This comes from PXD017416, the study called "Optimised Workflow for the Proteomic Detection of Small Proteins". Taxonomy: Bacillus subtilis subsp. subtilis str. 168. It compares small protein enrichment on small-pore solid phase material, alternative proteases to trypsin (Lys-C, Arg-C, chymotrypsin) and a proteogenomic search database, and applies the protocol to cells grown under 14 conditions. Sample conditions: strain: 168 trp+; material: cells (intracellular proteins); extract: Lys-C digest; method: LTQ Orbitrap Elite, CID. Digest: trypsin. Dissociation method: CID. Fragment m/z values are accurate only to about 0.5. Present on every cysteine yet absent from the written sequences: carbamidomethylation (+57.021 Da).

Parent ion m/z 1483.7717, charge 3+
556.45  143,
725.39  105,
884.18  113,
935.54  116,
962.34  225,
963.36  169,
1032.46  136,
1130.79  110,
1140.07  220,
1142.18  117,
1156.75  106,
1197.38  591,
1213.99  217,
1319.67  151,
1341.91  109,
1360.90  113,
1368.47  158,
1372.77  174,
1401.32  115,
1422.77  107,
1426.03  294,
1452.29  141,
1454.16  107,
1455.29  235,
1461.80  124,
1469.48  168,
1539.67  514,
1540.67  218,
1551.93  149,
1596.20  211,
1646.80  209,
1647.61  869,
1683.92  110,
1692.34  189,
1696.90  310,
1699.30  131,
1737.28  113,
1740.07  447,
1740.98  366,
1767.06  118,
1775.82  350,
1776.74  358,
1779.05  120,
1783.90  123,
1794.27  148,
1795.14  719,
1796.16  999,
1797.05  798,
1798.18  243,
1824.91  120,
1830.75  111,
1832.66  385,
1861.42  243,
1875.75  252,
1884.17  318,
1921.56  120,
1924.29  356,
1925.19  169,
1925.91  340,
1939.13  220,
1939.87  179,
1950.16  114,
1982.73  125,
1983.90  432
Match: PETIDQTNASVSQSQQDLIDQLLKPEVQ[+0.9840]ESLTVLVDQLPK isolated at M+1
Reliability: 30%
Alternative assignments: PETIDQTNASVSQSQQDLIDQ[+0.9840]LLKPEVQESLTVLVDQLPK isolated at M+1 (prob. 15%); PETIDQTNASVSQSQQDLIDQ[+0.9840]LLKPEVQESLTVLVDQ[+0.9840]LPK (prob. 10%); PETIDQTNASVSQSQQDLIDQ[+0.9840]LLKPEVQ[+0.9840]ESLTVLVDQLPK (prob. 5%)
Neutral mass: 4448.293 Da (M+1 peak)
Identified fragments (top candidate):
1796.16  y16+
1797.05  y16+ 13C
1197.38  y21++
1539.67  y27++
1740.07  y31++
1832.66  y33++
1924.29  y17+
1775.82  y32++
1925.91  b18-NH3+
1696.90  y30++
1875.75  b34++
1140.07  y20++
1646.80  y29++
1551.93  y14-H2O+
556.45  b5+
1982.73  b36++
1130.79  y20-H2O++
1341.91  y12+
1422.77  y25-H2O++